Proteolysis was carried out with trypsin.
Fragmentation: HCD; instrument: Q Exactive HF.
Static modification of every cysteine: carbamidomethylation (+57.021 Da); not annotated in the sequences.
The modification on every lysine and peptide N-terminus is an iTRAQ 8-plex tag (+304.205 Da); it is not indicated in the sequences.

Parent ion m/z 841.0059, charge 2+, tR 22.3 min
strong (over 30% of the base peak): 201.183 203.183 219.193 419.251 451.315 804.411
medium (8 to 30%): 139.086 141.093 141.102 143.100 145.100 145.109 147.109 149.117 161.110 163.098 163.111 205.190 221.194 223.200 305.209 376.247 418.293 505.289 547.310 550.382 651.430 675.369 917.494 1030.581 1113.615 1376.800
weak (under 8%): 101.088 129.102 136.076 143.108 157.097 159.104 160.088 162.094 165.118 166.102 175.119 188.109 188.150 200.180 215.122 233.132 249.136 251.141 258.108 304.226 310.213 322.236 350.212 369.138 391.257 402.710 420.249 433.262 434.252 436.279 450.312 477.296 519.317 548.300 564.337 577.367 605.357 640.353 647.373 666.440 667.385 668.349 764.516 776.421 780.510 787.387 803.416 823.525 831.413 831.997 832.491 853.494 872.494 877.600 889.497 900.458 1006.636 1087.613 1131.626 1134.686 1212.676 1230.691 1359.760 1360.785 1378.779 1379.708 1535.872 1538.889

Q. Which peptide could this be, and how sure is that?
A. NQQEILTVK
Est. probability: 99%

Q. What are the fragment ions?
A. 305.21 = whole tag | 391.26 = a1 | 419.25 = b1 | 451.32 = y1 | 519.32 = a2 | 547.31 = b2 | 550.38 = y2 | 647.37 = a3 | 651.43 = y3 | 675.37 = b3 | 764.52 = y4 | 776.42 = a4 | 787.39 = b4-NH3 | 804.41 = b4 | 832.00 = parent-H2O 2+ | 832.49 = parent-NH3 2+ | 877.60 = y5 | 889.50 = a5 | 917.49 = b5 | 1006.64 = y6 | 1030.58 = b6 | 1113.62 = b7-H2O | 1131.63 = b7 | 1134.69 = y7 | 1212.68 = b8-H2O | 1230.69 = b8

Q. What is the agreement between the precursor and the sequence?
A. The m/z calculates to 841.0088, so the error is -3.5 ppm.

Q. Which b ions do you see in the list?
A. b1, b2, b3, b4, b5, b6, b7 and b8.

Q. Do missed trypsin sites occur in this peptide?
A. Count: 0.

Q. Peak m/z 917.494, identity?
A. The signal at m/z 917.494 corresponds to b5, namely the first 5 residues (NQQEI), charge 1+.